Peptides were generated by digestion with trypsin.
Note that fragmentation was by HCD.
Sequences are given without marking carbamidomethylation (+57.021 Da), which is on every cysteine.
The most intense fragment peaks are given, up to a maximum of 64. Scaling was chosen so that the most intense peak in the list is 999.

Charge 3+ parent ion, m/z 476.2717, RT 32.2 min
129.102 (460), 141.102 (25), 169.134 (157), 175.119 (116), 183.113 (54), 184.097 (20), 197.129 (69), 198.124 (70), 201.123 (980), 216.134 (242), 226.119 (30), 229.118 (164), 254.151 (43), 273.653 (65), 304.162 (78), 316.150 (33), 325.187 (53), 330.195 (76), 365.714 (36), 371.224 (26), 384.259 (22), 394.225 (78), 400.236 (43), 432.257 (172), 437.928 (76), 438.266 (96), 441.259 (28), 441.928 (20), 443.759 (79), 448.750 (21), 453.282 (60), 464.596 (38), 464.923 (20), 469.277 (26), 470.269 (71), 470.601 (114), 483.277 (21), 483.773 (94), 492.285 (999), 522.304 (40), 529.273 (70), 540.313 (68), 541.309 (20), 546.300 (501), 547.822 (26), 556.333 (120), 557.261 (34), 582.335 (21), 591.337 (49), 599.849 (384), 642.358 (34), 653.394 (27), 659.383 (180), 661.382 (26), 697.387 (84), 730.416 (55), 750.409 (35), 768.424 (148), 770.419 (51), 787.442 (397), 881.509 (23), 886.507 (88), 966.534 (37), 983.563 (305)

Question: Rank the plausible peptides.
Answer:
  DLSKPVGALNKER, 99%

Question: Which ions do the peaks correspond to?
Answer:
* 169.134 = PV-CO internal
* 175.119 = y1
* 197.129 = PV internal
* 198.124 = SK-H2O internal
* 201.123 = a2
* 216.134 = SK internal
* 229.118 = b2
* 254.151 = PVG internal
* 273.653 = y4 2+
* 304.162 = y2
* 316.150 = b3
* 325.187 = PVGA internal
* 330.195 = y5 2+
* 365.714 = y6 2+
* 371.224 = y10 3+
* 394.225 = y7 2+
* 400.236 = y11 3+
* 432.257 = y3
* 437.928 = y12 3+
* 438.266 = y12 3+ isotope
* 441.259 = b9 2+
* 443.759 = y8 2+
* 470.269 = parent-H2O 3+
* 470.601 = parent-NH3 3+
* 483.277 = y9-H2O 2+
* 483.773 = y9-NH3 2+
* 492.285 = y9 2+
* 529.273 = y4-NH3
* 546.300 = y4
* 547.822 = y10-NH3 2+
* 556.333 = y10 2+
* 591.337 = y11-NH3 2+
* 599.849 = y11 2+
* 642.358 = y5-NH3
* 659.383 = y5
* 697.387 = b7
* 730.416 = y6
* 750.409 = b8-H2O
* 768.424 = b8
* 770.419 = y7-NH3
* 787.442 = y7
* 881.509 = b9
* 886.507 = y8
* 966.534 = y9-NH3
* 983.563 = y9